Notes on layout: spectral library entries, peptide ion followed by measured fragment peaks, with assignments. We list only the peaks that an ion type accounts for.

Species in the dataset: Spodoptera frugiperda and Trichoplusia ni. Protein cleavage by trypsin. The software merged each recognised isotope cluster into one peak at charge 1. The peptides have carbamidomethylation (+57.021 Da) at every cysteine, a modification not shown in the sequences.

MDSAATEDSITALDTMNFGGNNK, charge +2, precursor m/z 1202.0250
334.104=18 [b3]
345.142=22 [internal-DSAA]
432.222=20 [y4]
476.179=18 [b5]
489.242=77 [y5]
636.306=55 [y6]
750.355=27 [y7]
982.437=27 [y9]
1097.465=66 [y10]
1210.550=34 [y11]
1382.641=100 [y13]
1495.723=23 [y14]
Confidence: 99%

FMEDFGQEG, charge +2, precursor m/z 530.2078
120.081=39 [imm F]
186.087=16 [internal-GQ]
187.071=100 [y2-18]
205.082=13 [y2]
251.122=49 [a2]
261.091=5 [internal-ME]
263.102=3 [internal-DF]
279.116=31 [b2]
315.130=10 [y3-18]
320.124=4 [internal-DFG]
333.155=13 [internal-FGQ]
373.135=10 [y4-17]
376.117=13 [internal-MED]
392.148=11 [internal-EDF]
408.158=11 [b3]
448.183=6 [internal-DFGQ]
523.184=47 [b4]
642.258=11 [a5]
670.259=17 [b5]
727.277=6 [b6]
855.327=3 [b7]
Confidence: 99%

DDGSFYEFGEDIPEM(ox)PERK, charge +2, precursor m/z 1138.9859
120.081=8 [imm F]
136.076=6 [imm Y]
231.062=7 [b2]
288.083=11 [b3]
293.114=11 [internal-YE]
303.214=9 [y2]
347.120=4 [a4]
357.104=30 [b4-18]
374.137=5 [internal-PEM(ox)]
375.114=18 [b4]
440.184=10 [internal-FYE]
449.165=7 [internal-FGED]
494.193=6 [a5]
504.172=22 [b5-18]
522.182=11 [b5]
529.309=32 [y4]
612.345=15 [y5-64]
657.252=4 [a6]
667.239=10 [b6-18]
676.347=10 [y5]
685.251=11 [b6]
796.280=11 [b7-18]
814.290=15 [b7]
838.444=96 [y7-64]
885.424=5 [y7-17]
902.441=100 [y7]
951.529=45 [y8-64]
961.361=4 [b8]
1015.526=37 [y8]
1066.554=17 [y9-64]
1130.552=23 [y9]
1195.603=13 [y10-64]
1252.620=70 [y11-64]
1259.584=9 [y10]
1262.459=4 [b11]
1316.617=54 [y11]
1399.685=73 [y12-64]
1463.688=22 [y12]
1528.726=46 [y13-64]
1592.720=24 [y13]
1691.790=38 [y14-64]
1755.783=5 [y14]
2276.966=16 [precursor]
Confidence: 99%